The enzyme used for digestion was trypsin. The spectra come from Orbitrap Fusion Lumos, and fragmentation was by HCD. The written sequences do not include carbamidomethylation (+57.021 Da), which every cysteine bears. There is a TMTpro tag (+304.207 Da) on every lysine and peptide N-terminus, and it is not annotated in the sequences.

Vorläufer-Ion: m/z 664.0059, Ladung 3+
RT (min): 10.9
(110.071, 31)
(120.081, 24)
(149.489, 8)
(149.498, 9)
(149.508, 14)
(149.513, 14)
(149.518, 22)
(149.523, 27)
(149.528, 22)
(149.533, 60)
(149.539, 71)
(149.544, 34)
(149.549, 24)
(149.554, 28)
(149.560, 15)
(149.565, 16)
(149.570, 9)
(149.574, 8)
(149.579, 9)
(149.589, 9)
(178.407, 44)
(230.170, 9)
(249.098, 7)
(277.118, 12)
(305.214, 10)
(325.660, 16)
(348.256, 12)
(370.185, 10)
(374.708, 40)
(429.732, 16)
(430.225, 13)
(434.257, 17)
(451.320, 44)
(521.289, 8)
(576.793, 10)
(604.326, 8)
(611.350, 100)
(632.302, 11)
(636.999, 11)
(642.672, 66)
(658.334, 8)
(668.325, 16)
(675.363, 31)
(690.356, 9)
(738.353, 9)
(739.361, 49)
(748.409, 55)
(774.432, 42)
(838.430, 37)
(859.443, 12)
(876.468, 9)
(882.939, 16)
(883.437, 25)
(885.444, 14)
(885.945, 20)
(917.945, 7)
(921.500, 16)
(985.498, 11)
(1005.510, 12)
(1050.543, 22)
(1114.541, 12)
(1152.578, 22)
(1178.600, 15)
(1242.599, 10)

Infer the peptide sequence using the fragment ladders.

The neutral mass is 1988.996 Da for the 3+ precursor at m/z 664.0059.

With water plus a proton (19.018) as the starting point, the y ladder from the C-terminus reads:
y1 451.320: +432.302 = K(+304.21)
y2 611.350: +160.030 = C(+57.02)
y3 748.409: +137.059 = H
y4 876.468: +128.059 = Q
y5 1005.510: +129.042 = E
y6 1152.578: +147.068 = F
Gap from the last y ion to MH+: 837.43 = a gap of unknown composition

For the b series, read from the N-terminus and start from a proton (1.007):
b1 434.257: +433.250 = E with the terminal +304.21
b2 521.289: +87.032 = S
b3 668.325: +147.036 = M(+15.99)
b4 739.361: +71.036 = A
b5 838.430: +99.069 = V
b6 985.498: +147.068 = F
b7 1114.541: +129.043 = E
b8 1242.599: +128.058 = Q
What is left from the last b ion to MH+ less water: 729.39 = a gap of unknown composition

The peptide that matches is ESM(+15.99)AVFEQHCK, with a calculated mass of 1988.995 Da.

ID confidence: almost certain, 99%
Assigned peaks: [(451.32, "y1"), (611.35, "y2"), (748.41, "y3"), (374.71, "y3²⁺"), (876.47, "y4"), (1005.51, "y5"), (1152.58, "y6"), (576.79, "y6²⁺"), (434.26, "b1"), (521.29, "b2"), (668.33, "b3"), (739.36, "b4"), (838.43, "b5"), (985.50, "b6"), (1114.54, "b7"), (1242.60, "b8"), (859.44, "y4-NH3"), (430.23, "y4-NH3²⁺"), (604.33, "b3-CH4SO"), (675.36, "b4-CH4SO"), (774.43, "b5-CH4SO"), (921.50, "b6-CH4SO"), (1050.54, "b7-CH4SO"), (1178.60, "b8-CH4SO"), (642.67, "precursor-CH4SO³⁺"), (658.33, "precursor-NH3³⁺"), (110.07, "imm H"), (120.08, "imm F"), (305.21, "tag ion")]